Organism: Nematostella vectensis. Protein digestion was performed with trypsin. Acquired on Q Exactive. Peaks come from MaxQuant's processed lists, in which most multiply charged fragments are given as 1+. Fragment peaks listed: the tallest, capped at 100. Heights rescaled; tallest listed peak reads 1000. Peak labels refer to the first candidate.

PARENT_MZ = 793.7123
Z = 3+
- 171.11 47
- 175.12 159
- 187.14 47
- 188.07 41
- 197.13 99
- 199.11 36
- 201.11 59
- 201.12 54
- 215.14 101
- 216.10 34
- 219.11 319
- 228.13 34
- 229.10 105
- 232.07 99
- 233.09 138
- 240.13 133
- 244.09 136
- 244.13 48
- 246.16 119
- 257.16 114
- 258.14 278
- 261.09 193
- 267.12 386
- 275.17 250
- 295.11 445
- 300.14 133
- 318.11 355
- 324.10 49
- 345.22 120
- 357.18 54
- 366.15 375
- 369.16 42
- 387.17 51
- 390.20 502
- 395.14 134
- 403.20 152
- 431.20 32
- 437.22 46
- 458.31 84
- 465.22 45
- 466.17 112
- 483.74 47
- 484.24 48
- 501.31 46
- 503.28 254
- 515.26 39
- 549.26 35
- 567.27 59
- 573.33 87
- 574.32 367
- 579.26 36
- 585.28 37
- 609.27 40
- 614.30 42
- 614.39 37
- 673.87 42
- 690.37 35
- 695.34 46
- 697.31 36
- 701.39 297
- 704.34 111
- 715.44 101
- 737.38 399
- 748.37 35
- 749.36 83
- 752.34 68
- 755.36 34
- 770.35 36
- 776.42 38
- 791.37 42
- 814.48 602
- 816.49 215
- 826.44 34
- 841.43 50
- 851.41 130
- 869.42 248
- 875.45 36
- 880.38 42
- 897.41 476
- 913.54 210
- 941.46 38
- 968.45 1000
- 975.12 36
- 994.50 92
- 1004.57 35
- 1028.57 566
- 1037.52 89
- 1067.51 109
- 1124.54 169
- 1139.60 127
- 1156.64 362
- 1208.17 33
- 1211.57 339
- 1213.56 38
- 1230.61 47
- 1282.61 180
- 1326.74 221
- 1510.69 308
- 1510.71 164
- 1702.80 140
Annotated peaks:
- y2, 275.17
- y3, 390.20
- y4, 503.28
- y5, 574.32
- y6, 737.38
- y7, 897.41
- y8, 968.45
- y9, 1067.51
- y10, 1124.54
- y11, 1211.57
- y12, 1282.61
- y14, 1510.71
- b2, 295.11
- b3, 366.15
- b4, 465.22
- b6, 609.27
- b8, 869.42
- y2-H2O, 257.16
- y2-NH3, 258.14
- y7-NH3, 880.38
- b7-H2O, 704.34
- b8-H2O, 851.41
- a2, 267.12
- a4, 437.22
- int AV, 171.11
- int PM-CO, 201.11
- int SL, 201.12
- int ASG, 216.10
- int AVG, 228.13
- int PM, 229.10
- int AC(+57.02), 232.07
- int DQ, 244.09
- int VGS, 244.13
- int PMA, 300.14
- int C(+57.02)Y, 324.10
- int IDQ, 357.18
- int PMAS, 387.17
- int AC(+57.02)Y, 395.14
- int AC(+57.02)YA, 466.17
Putative IDs:
* YMAVGSLFPMASGVAC(+57.02)YAIDQK - confident, 99%
Molecular formula: C106H163N25O31S3
Calculated mass: 2378.1109 Da
Mass error: +1.8 ppm
Intensity explained: 53%